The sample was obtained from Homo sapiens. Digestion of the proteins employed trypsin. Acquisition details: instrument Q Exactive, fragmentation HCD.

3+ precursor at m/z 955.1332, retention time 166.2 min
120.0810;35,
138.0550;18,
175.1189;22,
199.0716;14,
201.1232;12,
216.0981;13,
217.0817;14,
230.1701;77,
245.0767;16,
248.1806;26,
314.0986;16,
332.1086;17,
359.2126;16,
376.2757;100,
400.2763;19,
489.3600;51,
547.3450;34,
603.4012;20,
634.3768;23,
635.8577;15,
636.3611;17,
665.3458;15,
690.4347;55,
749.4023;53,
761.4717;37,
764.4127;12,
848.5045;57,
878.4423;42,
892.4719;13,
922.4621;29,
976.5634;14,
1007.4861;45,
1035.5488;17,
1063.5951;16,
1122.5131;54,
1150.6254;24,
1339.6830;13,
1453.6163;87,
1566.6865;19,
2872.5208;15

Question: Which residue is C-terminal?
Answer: Residue: lysine (K).

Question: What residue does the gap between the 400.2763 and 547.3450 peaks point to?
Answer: The peaks are 147.0687 apart, matching phenylalanine (F) with residue mass 147.0684.

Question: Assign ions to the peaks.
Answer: 376.2757 [y1]; 489.3600 [y2]; 603.4012 [y3]; 690.4347 [y4]; 761.4717 [y5]; 848.5045 [y6]; 976.5634 [y7]; 1063.5951 [y8]; 1150.6254 [y9]; 400.2763 [b2]; 547.3450 [b3]; 634.3768 [b4]; 749.4023 [b5]; 878.4423 [b6]; 1007.4861 [b7]; 1122.5131 [b8]; 1453.6163 [b11]; 1566.6865 [b12]; 199.0716 [internal SE-H2O]; 216.0981 [internal SQ]; 217.0817 [internal SE]; 245.0767 [internal DE]; 314.0986 [internal SDE-H2O]; 332.1086 [internal SDE]; 120.0810 [F immonium]; 230.1701 [whole tag]

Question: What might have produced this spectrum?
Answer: (tmt)-GLFSDEEDSEDLFSSQSASNLK(tmt)
Estimated probability: 99%

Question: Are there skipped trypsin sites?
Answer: Missed sites: 0.

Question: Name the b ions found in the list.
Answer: b2, b3, b4, b5, b6, b7, b8, b11 and b12.

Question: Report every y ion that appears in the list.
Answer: y1, y2, y3, y4, y5, y6, y7, y8 and y9.

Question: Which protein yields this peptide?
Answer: WASH complex subunit 2C (WASHC2C, Q9Y4E1), residues 536 to 557.